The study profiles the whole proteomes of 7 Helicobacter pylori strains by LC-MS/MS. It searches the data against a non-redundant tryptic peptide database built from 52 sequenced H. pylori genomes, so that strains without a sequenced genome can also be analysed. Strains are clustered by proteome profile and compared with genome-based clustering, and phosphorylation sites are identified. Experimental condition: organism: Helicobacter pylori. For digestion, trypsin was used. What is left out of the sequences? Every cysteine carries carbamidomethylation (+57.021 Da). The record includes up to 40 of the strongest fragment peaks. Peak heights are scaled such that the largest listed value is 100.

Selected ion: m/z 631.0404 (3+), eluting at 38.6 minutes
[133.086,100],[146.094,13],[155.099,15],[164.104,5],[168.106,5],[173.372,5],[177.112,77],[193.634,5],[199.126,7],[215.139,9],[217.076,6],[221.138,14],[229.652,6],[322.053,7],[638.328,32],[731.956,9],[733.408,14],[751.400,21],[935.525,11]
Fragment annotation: {"y5": 638.33, "y6 +L": 751.40, "y8 +AL": 935.53, "b2 +IT": 215.14, "y6-H2O": 733.41}
Potential peptides: {"ITLFLAPSIALLSQTFR": "strong"}
Modified residues: none; Molecular formula: C90H147N21O23; Calculated mass: 1890.0979 Da; Precursor error: +0.8 ppm; Bonds covered: 4 of 16; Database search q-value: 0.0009; Observed mass: 1890.099 Da; Stretches of unproven order: I1-T2, L3-I9, A10-L11, S13-R17